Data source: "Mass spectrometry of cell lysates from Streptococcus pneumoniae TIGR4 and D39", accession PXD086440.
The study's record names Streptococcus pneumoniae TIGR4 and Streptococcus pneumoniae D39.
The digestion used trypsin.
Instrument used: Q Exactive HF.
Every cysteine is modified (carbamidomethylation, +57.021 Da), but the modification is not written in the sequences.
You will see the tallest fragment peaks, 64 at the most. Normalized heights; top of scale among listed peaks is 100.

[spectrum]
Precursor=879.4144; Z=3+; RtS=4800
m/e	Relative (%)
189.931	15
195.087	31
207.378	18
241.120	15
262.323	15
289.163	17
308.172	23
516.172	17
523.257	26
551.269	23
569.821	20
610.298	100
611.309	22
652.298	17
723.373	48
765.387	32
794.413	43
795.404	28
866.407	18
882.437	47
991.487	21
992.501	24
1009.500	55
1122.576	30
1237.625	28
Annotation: 289.16: y3 +GGR, 523.26: y5 +YA, 610.30: y6 +S, 723.37: y7 +I, 794.41: y8 +A, 1009.50: y10 +QS, 1122.58: y11 +L, 1237.63: y12 +D, 195.09: b2 +GH, 308.17: b3 +L, 652.30: b6 +QDT, 765.39: b7 +L, 991.49: y10-H2O
Proposed sequence: GHLQDTLTEM[Oxidation]EQDLQSAISYAGGR (prob. 99%)
Calculated monoisotopic mass: 2635.2184 Da
Intensity explained: 64%
Bond coverage: 12 of 23
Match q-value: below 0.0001
Source protein: GMP reductase (guaC, Q04K71)
Taxon: Streptococcus pneumoniae
Neutral mass: 2635.221 Da